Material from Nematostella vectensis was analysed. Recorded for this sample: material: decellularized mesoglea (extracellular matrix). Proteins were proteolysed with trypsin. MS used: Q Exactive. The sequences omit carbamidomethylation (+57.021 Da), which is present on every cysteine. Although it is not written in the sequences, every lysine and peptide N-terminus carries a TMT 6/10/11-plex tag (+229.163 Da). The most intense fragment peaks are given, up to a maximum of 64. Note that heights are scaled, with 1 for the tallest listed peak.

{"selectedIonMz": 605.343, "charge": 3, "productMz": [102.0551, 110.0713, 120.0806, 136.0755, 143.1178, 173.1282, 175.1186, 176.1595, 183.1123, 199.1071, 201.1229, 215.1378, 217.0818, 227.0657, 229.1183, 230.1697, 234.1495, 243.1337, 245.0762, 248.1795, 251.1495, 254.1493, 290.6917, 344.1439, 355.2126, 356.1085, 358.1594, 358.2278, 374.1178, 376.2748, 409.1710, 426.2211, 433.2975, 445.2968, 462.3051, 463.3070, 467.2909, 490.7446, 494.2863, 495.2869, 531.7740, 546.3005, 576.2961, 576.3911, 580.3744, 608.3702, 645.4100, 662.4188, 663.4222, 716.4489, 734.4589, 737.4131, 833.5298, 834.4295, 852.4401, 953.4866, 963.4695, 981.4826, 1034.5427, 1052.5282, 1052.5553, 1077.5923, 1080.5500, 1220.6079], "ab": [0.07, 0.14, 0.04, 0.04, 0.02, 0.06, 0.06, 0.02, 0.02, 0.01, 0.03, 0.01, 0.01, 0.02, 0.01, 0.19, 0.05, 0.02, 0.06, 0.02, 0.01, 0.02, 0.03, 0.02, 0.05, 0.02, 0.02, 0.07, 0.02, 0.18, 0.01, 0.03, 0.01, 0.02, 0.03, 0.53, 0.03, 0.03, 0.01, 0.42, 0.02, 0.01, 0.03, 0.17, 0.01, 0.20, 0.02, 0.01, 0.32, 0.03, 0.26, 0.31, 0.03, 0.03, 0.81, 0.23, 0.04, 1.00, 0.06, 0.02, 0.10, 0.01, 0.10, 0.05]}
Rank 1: QHLEDEVASLSK
Est. probability: 99%
Other possibilities: -
Modified residues: only the fixed ones
Molecular formula: C73[13C]8H134N18[15N]2O26
Theoretical neutral mass: 1812.9987 Da
Species: Nematostella vectensis
Observed mass: 1813.007 Da
Stretches of unproven order: none
Ions assigned: imm E 102.0551, imm H 110.0713, internal SL-28 173.1282, internal SL-18 183.1123, internal SL 201.1229, internal LE-28 215.1378, internal ED-28 217.0818, internal ED-18 227.0657, internal EV 229.1183, tag ion 230.1697, internal LE 243.1337, internal ED 245.0762, internal HL 251.1495, internal DEV 344.1439, internal EDE-18 356.1085, internal LED 358.1594, b1 358.2278, internal EDE 374.1178, y1 376.2748, y2-18 445.2968, y2 463.3070, a2 467.2909, b2 495.2869, b7-18^2 531.7740, b8^2 576.2961, y3 576.3911, a3 580.3744, b3 608.3702, y4-18 645.4100, y4 663.4222, y5-18 716.4489, y5 734.4589, b4 737.4131, y6 833.5298, b5-18 834.4295, b5 852.4401, a6 953.4866, b6-18 963.4695, b6 981.4826, a7 1052.5553, y8 1077.5923, b7 1080.5500, b9-18 1220.6079